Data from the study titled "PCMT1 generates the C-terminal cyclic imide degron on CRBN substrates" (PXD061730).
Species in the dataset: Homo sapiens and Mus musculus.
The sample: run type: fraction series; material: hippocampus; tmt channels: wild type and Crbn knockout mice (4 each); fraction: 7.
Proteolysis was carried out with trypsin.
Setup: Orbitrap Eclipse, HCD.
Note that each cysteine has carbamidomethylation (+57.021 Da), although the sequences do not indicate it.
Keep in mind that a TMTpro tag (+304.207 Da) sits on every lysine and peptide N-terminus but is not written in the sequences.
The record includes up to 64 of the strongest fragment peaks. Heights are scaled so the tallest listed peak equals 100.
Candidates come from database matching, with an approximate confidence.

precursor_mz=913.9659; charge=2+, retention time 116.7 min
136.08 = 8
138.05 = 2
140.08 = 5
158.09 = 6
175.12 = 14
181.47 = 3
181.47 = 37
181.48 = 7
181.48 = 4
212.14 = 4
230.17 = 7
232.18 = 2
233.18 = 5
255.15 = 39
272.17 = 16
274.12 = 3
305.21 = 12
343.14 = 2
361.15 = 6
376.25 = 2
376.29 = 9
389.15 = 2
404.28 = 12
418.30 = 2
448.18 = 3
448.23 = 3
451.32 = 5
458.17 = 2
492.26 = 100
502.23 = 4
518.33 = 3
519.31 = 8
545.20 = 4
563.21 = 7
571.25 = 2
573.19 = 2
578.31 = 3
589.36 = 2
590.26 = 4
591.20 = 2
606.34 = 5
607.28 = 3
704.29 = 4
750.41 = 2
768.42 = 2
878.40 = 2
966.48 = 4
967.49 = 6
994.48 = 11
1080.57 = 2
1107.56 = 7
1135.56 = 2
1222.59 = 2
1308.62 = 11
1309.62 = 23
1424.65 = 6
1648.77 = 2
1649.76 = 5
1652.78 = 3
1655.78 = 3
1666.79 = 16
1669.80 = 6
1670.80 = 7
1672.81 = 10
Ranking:
1. VDSSN[Ammonia-loss]GFLIDGYPR (0.70)
Precursor neutral mass: 1825.917 Da
Ions assigned: {"Y immonium": 136.08, "y1-NH3": 158.09, "y1": 175.12, "y2-NH3": 255.15, "y2": 272.17, "tag ion": 305.21, "a1": 376.29, "SN[Ammonia-loss]GF internal": 389.15, "b1": 404.28, "y4": 492.26, "b2": 519.31, "y5-NH3": 590.26, "b3": 606.34, "y5": 607.28, "a7": 966.48, "b7": 994.48, "b8": 1107.56, "y12": 1308.62}